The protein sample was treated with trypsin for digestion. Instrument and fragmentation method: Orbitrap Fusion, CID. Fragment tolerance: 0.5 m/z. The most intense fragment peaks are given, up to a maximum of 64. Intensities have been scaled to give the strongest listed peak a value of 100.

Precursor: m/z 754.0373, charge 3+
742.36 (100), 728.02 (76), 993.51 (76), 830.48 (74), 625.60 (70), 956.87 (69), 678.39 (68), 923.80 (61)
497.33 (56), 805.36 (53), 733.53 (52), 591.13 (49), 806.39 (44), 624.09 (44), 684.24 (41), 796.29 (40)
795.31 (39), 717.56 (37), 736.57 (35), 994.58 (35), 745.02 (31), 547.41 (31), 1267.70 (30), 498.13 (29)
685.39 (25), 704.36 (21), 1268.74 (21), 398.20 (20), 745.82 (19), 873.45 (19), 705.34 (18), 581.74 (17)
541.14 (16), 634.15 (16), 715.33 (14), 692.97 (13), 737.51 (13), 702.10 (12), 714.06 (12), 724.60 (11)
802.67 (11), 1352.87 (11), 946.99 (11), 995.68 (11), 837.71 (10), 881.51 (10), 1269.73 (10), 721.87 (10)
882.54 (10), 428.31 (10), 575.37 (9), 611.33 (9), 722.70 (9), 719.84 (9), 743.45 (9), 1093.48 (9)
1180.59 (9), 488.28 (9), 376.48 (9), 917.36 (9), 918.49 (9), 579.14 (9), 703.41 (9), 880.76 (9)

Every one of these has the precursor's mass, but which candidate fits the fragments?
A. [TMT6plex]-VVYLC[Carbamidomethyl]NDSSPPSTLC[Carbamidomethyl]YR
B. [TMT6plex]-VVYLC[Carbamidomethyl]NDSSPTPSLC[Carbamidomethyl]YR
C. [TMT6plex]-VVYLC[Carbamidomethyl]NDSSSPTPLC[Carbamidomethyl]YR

The answer is B.

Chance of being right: 99%
Annotation:
y6++ 398.20
b2 428.31
y8++ 497.33
y9++ 541.14
y10-H2O++ 575.37
b8-H2O++ 581.74
b8++ or b3 591.13
y4 611.33
b9++ 634.15
b4 704.36
b11++ 733.53
y6 795.31
y15++ 917.36
y8 993.51
y8 iso1 994.58
b7 1093.48
b8 1180.59
b9 1267.70
b9 iso1 1268.74